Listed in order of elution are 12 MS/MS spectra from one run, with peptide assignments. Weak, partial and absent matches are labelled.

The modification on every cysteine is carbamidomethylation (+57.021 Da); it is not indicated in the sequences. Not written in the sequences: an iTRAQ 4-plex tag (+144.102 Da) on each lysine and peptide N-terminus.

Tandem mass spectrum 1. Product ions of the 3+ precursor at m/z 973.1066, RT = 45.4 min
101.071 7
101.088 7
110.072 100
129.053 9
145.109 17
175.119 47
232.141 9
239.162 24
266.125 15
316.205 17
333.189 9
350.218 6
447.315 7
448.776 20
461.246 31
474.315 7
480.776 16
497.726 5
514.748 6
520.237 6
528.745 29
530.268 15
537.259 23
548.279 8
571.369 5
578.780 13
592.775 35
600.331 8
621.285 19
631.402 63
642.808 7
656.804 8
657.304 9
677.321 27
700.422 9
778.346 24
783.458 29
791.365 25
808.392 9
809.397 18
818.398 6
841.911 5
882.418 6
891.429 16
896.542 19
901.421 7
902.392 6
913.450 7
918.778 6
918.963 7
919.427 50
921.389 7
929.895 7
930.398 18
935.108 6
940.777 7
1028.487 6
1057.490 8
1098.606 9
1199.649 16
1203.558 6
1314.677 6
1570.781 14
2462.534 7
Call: STQSENQHQGAQDTSDLM[+15.9949]S[+79.9663]PSKR via the M+1 peak (98%)
Molecular formula: C107[13C]6H187N36[15N]2O48PS
Theoretical neutral mass: 2915.2960 Da
Matched intensity: 66%
Residues whose order the peaks leave open: Q12-D13, T14-D16, L17-S19, P20-S21
What each peak is:
101.071 immonium Q
110.072 immonium H
145.109 whole tag
175.119 y(1)
232.141 b(1)
266.125 int. QH
316.205 y(4)²⁺
333.189 b(2)
447.315 y(2)
461.246 b(3)
480.776 y(7)-H3PO4²⁺
528.745 b(8)²⁺
530.268 b(4)-H2O
548.279 b(4)
592.775 b(9)²⁺
621.285 b(10)²⁺
631.402 y(4)
656.804 b(11)²⁺
657.304 b(11)²⁺ isotope
677.321 b(5)
700.422 y(5)-H3PO4
778.346 b(13)²⁺
791.365 b(6)
891.429 a(7)
901.421 b(7)-H2O
902.392 b(7)-NH3
919.427 b(7)
921.389 b(16)-NH3²⁺
929.895 b(16)²⁺
930.398 b(16)²⁺ isotope

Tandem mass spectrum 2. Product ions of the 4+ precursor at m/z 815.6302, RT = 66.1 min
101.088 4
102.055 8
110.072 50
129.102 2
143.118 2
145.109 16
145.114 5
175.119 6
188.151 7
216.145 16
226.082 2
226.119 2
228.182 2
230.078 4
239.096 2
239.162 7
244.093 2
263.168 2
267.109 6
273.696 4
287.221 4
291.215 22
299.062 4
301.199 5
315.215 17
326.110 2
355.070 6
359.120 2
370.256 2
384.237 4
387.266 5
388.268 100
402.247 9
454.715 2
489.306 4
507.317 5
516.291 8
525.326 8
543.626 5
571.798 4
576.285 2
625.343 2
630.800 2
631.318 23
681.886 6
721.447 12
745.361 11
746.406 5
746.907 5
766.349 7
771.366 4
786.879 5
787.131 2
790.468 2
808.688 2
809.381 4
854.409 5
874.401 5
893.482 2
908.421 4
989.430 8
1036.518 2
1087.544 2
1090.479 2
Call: AVSNDNEDTNGDGVHEITSRDS[+79.9663]PVHPK via the M+1 peak (65%); else AVSNDNEDTNGDGVHEITS[+79.9663]RDSPVHPK via the M+1 peak (10%); else AVSNDNEDTN[+0.9840]GDGVHEIT[+79.9663]SRDSPVHPK (10%); else AVSNDNEDTNGDGVHEIT[+79.9663]SRDSPVHPK via the M+1 peak (10%)
What each peak is (best match):
102.055 immonium E
110.072 immonium H
145.109 whole tag
188.151 a(1)
216.145 b(1)
226.082 int. NE-H2O
230.078 int. ND
244.093 int. NE
263.168 y(3)²⁺
267.109 int. HE
287.221 a(2)
291.215 y(1)
315.215 b(2)
359.120 int. DNE
370.256 y(2)-H2O
384.237 b(3)-H2O
388.268 y(2)
402.247 b(3)
507.317 y(3)-H2O
516.291 b(4)
525.326 y(3)
576.285 y(13)³⁺
625.343 y(10)-H3PO4²⁺
631.318 b(5)
681.886 y(11)-H3PO4²⁺
721.447 y(5)
745.361 b(6)
746.406 y(12)-H3PO4²⁺
746.907 y(12)-H3PO4²⁺ isotope
786.879 y(12)-NH3²⁺
790.468 y(6)-H3PO4
874.401 b(7)
989.430 b(8)
1090.479 b(9)

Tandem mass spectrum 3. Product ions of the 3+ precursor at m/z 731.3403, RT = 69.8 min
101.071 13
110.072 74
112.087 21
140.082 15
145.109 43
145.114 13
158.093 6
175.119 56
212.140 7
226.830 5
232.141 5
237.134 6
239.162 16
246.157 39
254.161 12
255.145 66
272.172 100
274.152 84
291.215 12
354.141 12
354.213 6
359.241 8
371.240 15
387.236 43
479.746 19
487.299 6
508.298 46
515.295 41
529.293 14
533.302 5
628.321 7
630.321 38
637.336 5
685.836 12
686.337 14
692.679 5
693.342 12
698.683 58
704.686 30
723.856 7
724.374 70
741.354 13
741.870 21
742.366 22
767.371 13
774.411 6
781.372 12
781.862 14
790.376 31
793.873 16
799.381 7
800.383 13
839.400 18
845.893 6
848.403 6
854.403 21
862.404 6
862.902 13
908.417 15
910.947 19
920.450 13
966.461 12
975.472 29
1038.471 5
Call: EIQN[+0.9840]GT[+79.9663]LRESDSEHVPR (90%)
Molecular formula: C84[13C]3H143N27[15N]O36P
Theoretical neutral mass: 2191.0028 Da
Mass error: -1.7 ppm
Matched intensity: 74%
Residues whose order the peaks leave open: G5-S10
What each peak is:
101.071 immonium Q
110.072 immonium H
112.087 immonium R-NH3
145.109 whole tag
158.093 y(1)-NH3
175.119 y(1)
237.134 int. HV
246.157 a(1)
254.161 y(2)-H2O
255.145 y(2)-NH3
272.172 y(2)
274.152 b(1)
354.141 int. SEH
354.213 y(3)-NH3
359.241 a(2)
371.240 y(3)
387.236 b(2)
487.299 a(3)
508.298 y(4)
515.295 b(3)
628.321 b(10)-H3PO4²⁺
630.321 b(4)
637.336 y(5)
685.836 b(11)-H3PO4²⁺
686.337 b(11)-H3PO4²⁺ isotope
698.683 precursor-H3PO4³⁺
724.374 y(6)
790.376 y(14)-H3PO4²⁺
793.873 b(13)-H3PO4²⁺
839.400 y(7)
854.403 y(15)-H3PO4²⁺
862.404 b(14)-H3PO4²⁺
908.417 y(8)-H2O
910.947 y(16)-H3PO4²⁺

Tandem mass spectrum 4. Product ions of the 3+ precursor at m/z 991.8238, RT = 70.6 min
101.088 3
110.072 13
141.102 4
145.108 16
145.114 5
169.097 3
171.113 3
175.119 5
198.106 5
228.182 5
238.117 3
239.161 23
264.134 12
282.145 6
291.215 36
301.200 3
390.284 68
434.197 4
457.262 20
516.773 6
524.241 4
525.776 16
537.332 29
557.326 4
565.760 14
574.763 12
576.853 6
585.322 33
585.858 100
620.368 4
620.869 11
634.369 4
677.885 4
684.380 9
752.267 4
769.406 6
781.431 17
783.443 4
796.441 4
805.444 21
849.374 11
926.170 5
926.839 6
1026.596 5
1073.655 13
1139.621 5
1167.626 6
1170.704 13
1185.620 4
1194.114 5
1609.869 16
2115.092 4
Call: RSS[+79.9663]QPSPTTVPASDS[+79.9663]PPAKQDVK via the M+1 peak (45%); else RS[+79.9663]SQPSPTTVPASDS[+79.9663]PPAKQDVK via the M+1 peak (25%); else RSSQPS[+79.9663]PTTVPASDS[+79.9663]PPAKQDVK via the M+1 peak (15%)
These differ only in where the modification sits.
What each peak is (best match):
141.102 int. PA-CO
145.108 whole tag
169.097 int. PA
264.134 int. PSP-H2O
282.145 int. PSP
291.215 y(1)
390.284 y(2)
434.197 b(6)²⁺
457.262 b(3)-H3PO4
524.241 b(8)-H2O²⁺
537.332 y(7)²⁺
574.763 b(9)-H2O²⁺
576.853 y(8)-H2O²⁺
585.322 b(4)-H3PO4
585.858 y(8)²⁺
620.368 y(9)-H3PO4²⁺
620.869 y(9)-H3PO4²⁺ isotope
677.885 y(10)-H3PO4²⁺
684.380 int. PAKQD
769.406 b(6)-H3PO4
781.431 int. PPAKQD
805.444 y(13)-H3PO4²⁺
849.374 b(6)-H2O
1073.655 y(7)
1167.626 b(10)-H3PO4
1170.704 y(8)
1609.869 y(13)-H3PO4

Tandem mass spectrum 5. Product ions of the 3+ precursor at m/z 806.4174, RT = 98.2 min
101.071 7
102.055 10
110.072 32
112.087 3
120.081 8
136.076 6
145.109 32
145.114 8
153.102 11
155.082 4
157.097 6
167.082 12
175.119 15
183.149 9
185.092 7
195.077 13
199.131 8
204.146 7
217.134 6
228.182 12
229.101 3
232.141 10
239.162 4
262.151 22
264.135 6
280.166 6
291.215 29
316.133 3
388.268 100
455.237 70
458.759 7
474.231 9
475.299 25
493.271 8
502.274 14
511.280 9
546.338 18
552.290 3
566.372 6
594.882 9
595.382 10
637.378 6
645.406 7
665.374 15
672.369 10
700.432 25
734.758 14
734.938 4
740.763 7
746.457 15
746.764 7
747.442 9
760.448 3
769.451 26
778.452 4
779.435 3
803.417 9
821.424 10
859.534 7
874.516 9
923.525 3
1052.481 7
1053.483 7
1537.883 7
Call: SGPS[+79.9663]PLSS[+79.9663]PNGKLTVASPK via the M+1 peak (98%)
Molecular formula: C91[13C]9H172N25[15N]3O36P2
Theoretical neutral mass: 2415.2177 Da
Matched intensity: 53%
Residues whose order the peaks leave open: G2-S8, P9-N10
What each peak is:
145.109 whole tag
155.082 int. GP
157.097 int. SP-CO
167.082 int. SP-H2O
185.092 int. SP
204.146 a(1)
232.141 b(1)
291.215 y(1)
388.268 y(2)
455.237 b(4)-H3PO4
475.299 y(3)
546.338 y(4)
552.290 b(5)-H3PO4
566.372 y(8)²⁺
594.882 y(9)²⁺
595.382 y(9)²⁺ isotope
645.406 y(5)
665.374 b(6)-H3PO4
700.432 y(11)²⁺
734.938 y(12)-H3PO4²⁺
746.457 y(6)
778.452 y(13)-H3PO4²⁺
859.534 y(7)

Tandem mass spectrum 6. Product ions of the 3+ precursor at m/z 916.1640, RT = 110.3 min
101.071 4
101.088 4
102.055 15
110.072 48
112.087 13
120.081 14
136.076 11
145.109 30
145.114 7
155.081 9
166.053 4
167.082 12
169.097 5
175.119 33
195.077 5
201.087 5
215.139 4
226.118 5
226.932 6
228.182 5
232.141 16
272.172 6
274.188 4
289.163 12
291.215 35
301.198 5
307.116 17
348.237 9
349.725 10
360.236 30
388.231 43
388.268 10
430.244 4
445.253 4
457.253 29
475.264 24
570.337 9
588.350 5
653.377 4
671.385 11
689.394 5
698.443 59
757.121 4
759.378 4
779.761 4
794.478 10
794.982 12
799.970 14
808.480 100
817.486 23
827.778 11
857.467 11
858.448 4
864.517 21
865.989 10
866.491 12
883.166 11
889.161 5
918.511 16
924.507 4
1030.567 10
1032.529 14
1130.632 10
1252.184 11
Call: SGVSITIDDPVRTAQVPS[+79.9663]PPRGK via the M+1 peak (99%)
Molecular formula: C110[13C]6H198N33[15N]2O39P
Theoretical neutral mass: 2744.4466 Da
Matched intensity: 61%
Residues whose order the peaks leave open: I7-D9, P10-S18, P20-R21
What each peak is:
101.071 immonium Q
112.087 immonium R-NH3
145.109 whole tag
215.139 int. IT
232.141 b(1)
274.188 y(1)-NH3
289.163 b(2)
291.215 y(1)
301.198 y(4)²⁺
348.237 y(2)
349.725 y(5)²⁺
360.236 a(3)
388.231 b(3)
457.253 b(4)-H2O
475.264 b(4)
570.337 b(5)-H2O
588.350 b(5)
653.377 int. PVRTAQ
671.385 b(6)-H2O
689.394 b(6)
698.443 y(5)
808.480 y(14)-H3PO4²⁺
857.467 y(14)²⁺
864.517 y(7)-H3PO4
865.989 y(15)-H3PO4²⁺
866.491 y(15)-H3PO4²⁺ isotope
883.166 precursor-H3PO4³⁺
1030.567 y(18)-H3PO4²⁺
1032.529 b(9)
1130.632 y(20)-H3PO4²⁺

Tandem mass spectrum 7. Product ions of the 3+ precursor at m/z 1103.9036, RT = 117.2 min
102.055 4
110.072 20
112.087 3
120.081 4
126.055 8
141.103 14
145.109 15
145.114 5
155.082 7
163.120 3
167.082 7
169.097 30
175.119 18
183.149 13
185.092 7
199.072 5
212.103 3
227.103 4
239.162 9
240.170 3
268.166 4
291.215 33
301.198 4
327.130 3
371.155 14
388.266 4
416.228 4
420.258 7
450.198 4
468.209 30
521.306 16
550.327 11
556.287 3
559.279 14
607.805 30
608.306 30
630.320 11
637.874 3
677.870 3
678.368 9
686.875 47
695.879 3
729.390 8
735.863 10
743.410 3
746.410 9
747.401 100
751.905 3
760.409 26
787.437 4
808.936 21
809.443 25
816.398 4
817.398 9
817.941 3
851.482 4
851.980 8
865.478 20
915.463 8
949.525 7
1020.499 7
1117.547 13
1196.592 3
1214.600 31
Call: NKLTRES[+79.9663]GTDFPIPAVPPGTDPETEK via the M+1 peak (65%); else NKLT[+79.9663]RESGTDFPIPAVPPGTDPETEK via the M+1 peak (30%)
These differ only in where the modification sits.
What each peak is (best match):
102.055 immonium E
112.087 immonium R-NH3
120.081 immonium F
141.103 int. PA-CO
145.109 whole tag
155.082 int. PG
169.097 int. PA
227.103 int. PE
268.166 int. PAV
291.215 y(1)
371.155 int. PGTD
420.258 y(2)
468.209 int. PPGTD
521.306 y(3)
550.327 b(7)-H3PO4²⁺
559.279 y(9)²⁺
607.805 y(10)²⁺
608.306 y(10)²⁺ isotope
686.875 b(10)-H3PO4²⁺
729.390 y(5)-H2O
735.863 b(10)²⁺
747.401 y(5)
760.409 b(11)-H3PO4²⁺
808.936 b(12)-H3PO4²⁺
809.443 b(12)-H3PO4²⁺ isotope
865.478 b(13)-H3PO4²⁺
949.525 b(15)-H3PO4²⁺
1020.499 y(8)
1117.547 y(9)
1196.592 y(10)-H2O
1214.600 y(10)

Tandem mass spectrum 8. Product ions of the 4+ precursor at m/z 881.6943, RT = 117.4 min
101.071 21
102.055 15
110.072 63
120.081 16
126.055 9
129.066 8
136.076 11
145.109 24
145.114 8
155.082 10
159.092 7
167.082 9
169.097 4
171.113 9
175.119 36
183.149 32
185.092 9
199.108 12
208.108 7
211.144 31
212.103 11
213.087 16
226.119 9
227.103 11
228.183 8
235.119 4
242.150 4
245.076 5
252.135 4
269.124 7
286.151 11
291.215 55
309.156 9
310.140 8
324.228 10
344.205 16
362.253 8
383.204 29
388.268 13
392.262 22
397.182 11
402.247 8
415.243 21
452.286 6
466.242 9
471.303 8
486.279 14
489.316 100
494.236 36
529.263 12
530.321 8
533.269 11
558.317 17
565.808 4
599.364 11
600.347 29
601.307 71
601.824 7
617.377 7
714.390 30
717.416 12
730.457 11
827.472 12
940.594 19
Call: GAAAADLLSSS[+79.9663]PESQHGGTQPPGGGQPLLQPTK via the M+1 peak (50%); else GAAAADLLSS[+79.9663]SPESQHGGTQPPGGGQPLLQPTK via the M+1 peak (15%); else GAAAADLLS[+79.9663]SSPESQHGGTQPPGGGQPLLQPTK via the M+1 peak (10%); else GAAAADLLSSSPES[+79.9663]QHGGTQPPGGGQPLLQPTK via the M+1 peak (5%)
These differ only in where the modification sits.
What each peak is (best match):
101.071 immonium Q
102.055 immonium E
110.072 immonium H
145.109 whole tag
155.082 int. PG
171.113 int. PT-CO
183.149 int. PL-CO
199.108 int. PT
211.144 int. PL
212.103 int. PGG
226.119 int. QP
227.103 int. PE
242.150 int. LQ
252.135 int. PPG
269.124 int. PGGG
291.215 y(1)
309.156 int. PPGG
324.228 int. PLL
344.205 b(3)
392.262 y(2)
397.182 int. PGGGQ
415.243 b(4)
452.286 int. QPLL
471.303 y(3)-H2O
486.279 b(5)
489.316 y(3)
494.236 int. PPGGGQ
599.364 y(4)-H2O
600.347 y(4)-NH3
601.307 b(6)
617.377 y(4)
714.390 b(7)
717.416 y(13)²⁺
730.457 y(5)
827.472 b(8)
940.594 y(7)

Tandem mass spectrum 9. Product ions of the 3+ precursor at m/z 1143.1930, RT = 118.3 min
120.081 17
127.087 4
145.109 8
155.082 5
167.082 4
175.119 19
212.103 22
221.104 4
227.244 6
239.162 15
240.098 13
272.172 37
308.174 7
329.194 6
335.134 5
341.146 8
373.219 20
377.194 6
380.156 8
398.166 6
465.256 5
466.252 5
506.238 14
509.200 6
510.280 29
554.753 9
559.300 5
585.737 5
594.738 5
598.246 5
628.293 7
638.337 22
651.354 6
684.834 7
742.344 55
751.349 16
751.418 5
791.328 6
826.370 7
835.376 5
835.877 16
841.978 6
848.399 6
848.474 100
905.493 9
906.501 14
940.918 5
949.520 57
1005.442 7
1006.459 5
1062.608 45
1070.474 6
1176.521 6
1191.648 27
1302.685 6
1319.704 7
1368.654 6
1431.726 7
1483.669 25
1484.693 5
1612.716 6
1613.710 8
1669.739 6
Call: YS[+79.9663]EERESTFLDEGPNEQEITPLQHTPR via the M+1 peak (90%)
Molecular formula: C141[13C]3H221N39[15N]O55P
Theoretical neutral mass: 3425.5535 Da
Matched intensity: 80%
Residues whose order the peaks leave open: S2-D11, E12-E16
What each peak is:
120.081 immonium F
127.087 int. GP-CO
145.109 whole tag
155.082 int. GP
175.119 y(1)
212.103 int. PN
272.172 y(2)
308.174 b(1)
341.146 int. PNE
373.219 y(3)
377.194 b(2)-H3PO4
398.166 int. EGPN
466.252 y(8)-H2O²⁺
506.238 b(3)-H3PO4
510.280 y(4)
554.753 b(8)-H3PO4²⁺
594.738 b(8)-H2O²⁺
598.246 int. PNEQE
628.293 b(9)-H3PO4²⁺
638.337 y(5)
651.354 y(11)-H2O²⁺
684.834 b(10)-H3PO4²⁺
742.344 b(11)-H3PO4²⁺
751.418 y(6)
791.328 b(11)²⁺
835.376 b(13)-H3PO4²⁺
835.877 b(13)-H3PO4²⁺ isotope
848.474 y(7)
940.918 b(15)-H3PO4²⁺
949.520 y(8)
1005.442 b(16)-H3PO4²⁺
1062.608 y(9)
1191.648 y(10)
1302.685 y(11)-NH3
1319.704 y(11)
1368.654 b(10)-H3PO4
1431.726 y(12)-NH3
1483.669 b(11)-H3PO4
1612.716 b(12)-H3PO4
1613.710 b(12)-H3PO4 isotope
1669.739 b(13)-H3PO4

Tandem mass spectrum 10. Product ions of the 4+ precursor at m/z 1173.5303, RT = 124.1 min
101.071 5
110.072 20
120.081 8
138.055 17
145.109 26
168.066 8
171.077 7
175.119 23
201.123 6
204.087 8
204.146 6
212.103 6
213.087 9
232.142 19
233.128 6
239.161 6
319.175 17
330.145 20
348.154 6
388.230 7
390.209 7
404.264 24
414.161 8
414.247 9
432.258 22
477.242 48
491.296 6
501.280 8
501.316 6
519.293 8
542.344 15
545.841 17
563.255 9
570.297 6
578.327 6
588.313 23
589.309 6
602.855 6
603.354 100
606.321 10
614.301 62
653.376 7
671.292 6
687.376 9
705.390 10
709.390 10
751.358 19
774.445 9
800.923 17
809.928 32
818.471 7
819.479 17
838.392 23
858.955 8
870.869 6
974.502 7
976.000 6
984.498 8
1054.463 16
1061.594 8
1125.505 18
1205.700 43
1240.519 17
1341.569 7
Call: SSISSVLKDPDSNPYS[+79.9663]LLDNTESDQTADTDASESHHSTNR via the M+2 peak (45%); else SSISSVLKDPDS[+79.9663]NPYSLLDNTESDQTADTDASESHHSTNR via the M+2 peak (25%); else SSISSVLKDPDSNPYSLLDNTES[+79.9663]DQTADTDASESHHSTNR via the M+2 peak (15%); else SSISSVLKDPDSNPYSLLDNT[+79.9663]ESDQTADTDASESHHSTNR via the M+2 peak (5%)
These differ only in where the modification sits.
What each peak is (best match):
101.071 immonium Q
110.072 immonium H
145.109 whole tag
175.119 y(1)
201.123 int. SI
204.146 a(1)
212.103 int. NP
213.087 int. DP
232.142 b(1)
319.175 b(2)
388.230 int. KD
390.209 y(3)
404.264 a(3)
414.161 int. PDSN
414.247 b(3)-H2O
432.258 b(3)
477.242 y(4)
491.296 a(4)
501.280 b(4)-H2O
501.316 int. LKD
519.293 b(4)
545.841 b(8)²⁺
563.255 y(10)²⁺
578.327 a(5)
588.313 b(5)-H2O
603.354 b(9)²⁺
606.321 b(5)
614.301 y(5)
671.292 y(12)²⁺
687.376 b(6)-H2O
705.390 b(6)
709.390 b(11)²⁺
751.358 y(6)
800.923 b(13)-H2O²⁺
809.928 b(13)²⁺
818.471 b(7)
819.479 b(7) isotope
838.392 y(7)
974.502 b(16)-H3PO4²⁺
1054.463 y(9)
1125.505 y(10)
1205.700 b(9)
1240.519 y(11)
1341.569 y(12)

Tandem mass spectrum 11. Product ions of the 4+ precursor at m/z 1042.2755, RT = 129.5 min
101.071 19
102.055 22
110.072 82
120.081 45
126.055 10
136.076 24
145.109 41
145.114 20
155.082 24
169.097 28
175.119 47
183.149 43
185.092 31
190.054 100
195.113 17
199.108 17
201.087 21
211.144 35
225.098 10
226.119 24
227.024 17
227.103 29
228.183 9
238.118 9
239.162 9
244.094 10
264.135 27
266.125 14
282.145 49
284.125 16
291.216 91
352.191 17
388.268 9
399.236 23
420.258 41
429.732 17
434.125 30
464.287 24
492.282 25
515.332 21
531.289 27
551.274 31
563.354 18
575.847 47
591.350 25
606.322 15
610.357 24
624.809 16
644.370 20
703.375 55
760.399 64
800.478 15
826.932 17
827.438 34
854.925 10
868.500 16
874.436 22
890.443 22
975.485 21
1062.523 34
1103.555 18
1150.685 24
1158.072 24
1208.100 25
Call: EKS[+79.9663]QDGGEFTSTGLALASHQVPPSPLVSTNGPGEEK via the M+2 peak (85%)
Molecular formula: C168[13C]9H284N46[15N]3O64P
Theoretical neutral mass: 4163.0425 Da
Matched intensity: 50%
Residues whose order the peaks leave open: E1-V21, P22-V27, G33-E34
What each peak is:
101.071 immonium Q
102.055 immonium E
110.072 immonium H
120.081 immonium F
145.109 whole tag
244.094 int. GGE
264.135 int. PPS-H2O
282.145 int. PPS
284.125 int. PGE
291.216 y(1)
352.191 y(5)²⁺
420.258 y(2)
429.732 b(5)-H3PO4²⁺
492.282 int. PPSPL
531.289 y(3)-H2O
551.274 b(8)-H3PO4²⁺
591.350 int. PPSPLV
606.322 y(4)
624.809 b(9)-H3PO4²⁺
703.375 y(5)
760.399 y(6)
826.932 y(15)²⁺
827.438 y(15)²⁺ isotope
874.436 y(7)
975.485 y(8)
1062.523 y(9)
1158.072 b(20)-H3PO4²⁺

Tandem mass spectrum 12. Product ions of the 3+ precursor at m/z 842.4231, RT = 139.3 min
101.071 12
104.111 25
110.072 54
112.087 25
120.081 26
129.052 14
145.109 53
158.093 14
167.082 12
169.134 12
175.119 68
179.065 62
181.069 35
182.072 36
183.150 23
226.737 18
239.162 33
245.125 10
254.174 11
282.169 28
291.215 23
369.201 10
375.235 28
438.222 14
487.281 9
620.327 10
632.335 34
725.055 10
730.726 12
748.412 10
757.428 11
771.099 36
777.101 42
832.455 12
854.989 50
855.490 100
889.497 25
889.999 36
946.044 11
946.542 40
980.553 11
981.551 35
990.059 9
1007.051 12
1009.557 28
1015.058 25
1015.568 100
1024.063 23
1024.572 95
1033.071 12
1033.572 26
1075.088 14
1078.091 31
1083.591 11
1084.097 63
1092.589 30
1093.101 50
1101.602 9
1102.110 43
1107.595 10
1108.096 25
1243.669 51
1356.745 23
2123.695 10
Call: HSS[+79.9663]IS[+79.9663]PVRLPLNSSLGAELSR via the M+1 peak (95%)
Molecular formula: C99[13C]3H176N31[15N]O38P2
Theoretical neutral mass: 2523.2370 Da
Matched intensity: 38%
Residues whose order the peaks leave open: S3-S5, P6-R8, P10-S13, S14-L15, G16-E18, L19-S20
What each peak is:
110.072 immonium H
112.087 immonium R-NH3
145.109 whole tag
158.093 y(1)-NH3
175.119 y(1)
245.125 y(2)-NH3
254.174 a(1)
282.169 b(1)
369.201 b(2)
375.235 y(3)
438.222 b(3)-H3PO4
632.335 y(6)
748.412 y(14)-NH3²⁺
832.455 y(8)
854.989 y(16)²⁺
855.490 y(16)²⁺ isotope
889.497 y(17)-H3PO4²⁺
889.999 y(17)-H3PO4²⁺ isotope
946.044 y(18)-H3PO4²⁺
946.542 y(18)-H3PO4²⁺ isotope
1243.669 y(12)
1356.745 y(13)

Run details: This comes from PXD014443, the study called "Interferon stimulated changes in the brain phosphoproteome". The sample comes from Mus musculus. Urea/thiourea lysis, reduction/alkylation, trypsin digestion, 4-plex iTRAQ labelling, phosphopeptide enrichment into single, multi and non-phosphorylated pools, offline HILIC fractionation (10 fractions), DDA on Q Exactive Plus. Sample details: material: primary astrocytes; extract: singly phosphorylated peptides; fraction: 2. Protease used: trypsin.